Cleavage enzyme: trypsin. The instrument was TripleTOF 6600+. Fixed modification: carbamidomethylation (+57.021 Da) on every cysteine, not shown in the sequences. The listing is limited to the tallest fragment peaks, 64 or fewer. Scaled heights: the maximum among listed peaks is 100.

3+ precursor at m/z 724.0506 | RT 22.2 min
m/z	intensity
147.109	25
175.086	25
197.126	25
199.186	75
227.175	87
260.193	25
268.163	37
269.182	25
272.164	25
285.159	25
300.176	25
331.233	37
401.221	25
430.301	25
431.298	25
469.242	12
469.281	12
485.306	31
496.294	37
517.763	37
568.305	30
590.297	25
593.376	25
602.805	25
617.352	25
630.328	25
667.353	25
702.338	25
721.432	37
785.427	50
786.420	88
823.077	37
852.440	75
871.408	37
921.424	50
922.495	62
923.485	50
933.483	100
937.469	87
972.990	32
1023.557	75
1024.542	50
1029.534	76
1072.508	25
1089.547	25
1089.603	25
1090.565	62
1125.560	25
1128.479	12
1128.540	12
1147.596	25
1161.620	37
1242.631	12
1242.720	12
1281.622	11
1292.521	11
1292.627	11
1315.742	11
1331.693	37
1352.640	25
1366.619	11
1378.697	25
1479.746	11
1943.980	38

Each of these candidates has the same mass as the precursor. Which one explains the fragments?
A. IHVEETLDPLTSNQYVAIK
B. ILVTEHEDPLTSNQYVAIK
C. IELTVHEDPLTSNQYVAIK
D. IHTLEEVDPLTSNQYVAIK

B, that is, ILVTEHEDPLTSNQYVAIK. b and y ions matched to peaks: 12 for A, 14 for B, 12 for C and 12 for D.

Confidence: high
Interpreted peaks: {"b2": 227.175, "b8": 937.469, "y9": 1023.557, "y8": 922.495, "y17": 1943.980, "y3": 331.233, "b9++": 517.763, "y6": 721.432, "y12-NH3": 1331.693, "y2": 260.193, "y4": 430.301, "y5": 593.376, "y11++": 617.352, "b10": 1147.596, "b8++": 469.242}